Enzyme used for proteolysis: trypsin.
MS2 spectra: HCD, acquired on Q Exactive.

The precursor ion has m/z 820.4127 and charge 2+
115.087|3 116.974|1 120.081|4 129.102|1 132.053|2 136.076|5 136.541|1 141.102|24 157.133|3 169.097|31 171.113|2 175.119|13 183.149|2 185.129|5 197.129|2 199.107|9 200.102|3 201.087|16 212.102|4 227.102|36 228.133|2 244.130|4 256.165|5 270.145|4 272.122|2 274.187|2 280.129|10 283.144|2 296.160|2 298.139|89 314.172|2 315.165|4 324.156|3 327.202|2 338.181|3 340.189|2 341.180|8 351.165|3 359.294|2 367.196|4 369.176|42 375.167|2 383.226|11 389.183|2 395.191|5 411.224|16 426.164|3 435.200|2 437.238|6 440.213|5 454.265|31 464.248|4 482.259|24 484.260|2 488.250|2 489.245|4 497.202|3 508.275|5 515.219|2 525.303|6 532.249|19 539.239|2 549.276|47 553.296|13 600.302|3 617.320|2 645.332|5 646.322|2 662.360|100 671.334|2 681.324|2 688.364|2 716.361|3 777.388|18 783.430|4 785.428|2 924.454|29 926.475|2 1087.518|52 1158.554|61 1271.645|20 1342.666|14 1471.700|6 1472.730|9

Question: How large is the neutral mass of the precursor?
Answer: (m/z − 1.00728) × 2 = 1638.811 Da.

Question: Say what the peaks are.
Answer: 175.12: y1+ +R, 338.18: y2+ +Y, 549.28: y4+ +PN, 662.36: y5+ +I, 777.39: y6+ +D, 924.45: y7+ +F, 1087.52: y8+ +Y, 1158.55: y9+ +A, 1271.65: y10+ +L, 1342.67: y11+ +A, 169.10: b2+ +AP, 298.14: b3+ +E, 369.18: b4+ +A, 482.26: b5+ +L, 553.30: b6+ +A, 716.36: b7+ +Y, 435.20: y3-NH3+, 532.25: y4-NH3+, 645.33: y5-NH3+, 280.13: b3-H2O+, 351.17: b4-H2O+, 464.25: b5-H2O+, 141.10: a2+, 270.15: a3+, 341.18: a4+, 454.27: a5+, 525.30: a6+, 688.36: a7+, 157.13: internal AL-CO, 185.13: internal AL, 199.11: internal PE-CO, 201.09: internal EA, 212.10: internal PN, 227.10: internal PE, 256.17: internal ALA, 296.16: internal EAL-H2O, 314.17: internal EAL, 375.17: internal PNY, 411.22: internal PEAL, 426.16: internal YFD, 440.21: internal DIPN, 488.25: internal IPNY, 497.20: internal AYFD, 120.08: imm F, 136.08: imm Y

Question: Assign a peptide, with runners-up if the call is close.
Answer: APEALAYFDIPNYR
Match confidence: 0.99

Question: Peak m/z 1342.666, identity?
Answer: The ion y11+ gives the peak at m/z 1342.666; it corresponds to the last 11 residues (ALAYFDIPNYR), charge 1+.

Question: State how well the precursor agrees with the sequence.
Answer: theoretical_mz=820.4094; error=+4.0 ppm.

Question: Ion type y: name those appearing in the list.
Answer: y1, y2, y4, y5, y6, y7, y8, y9, y10 and y11.

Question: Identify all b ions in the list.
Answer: b2, b3, b4, b5, b6 and b7.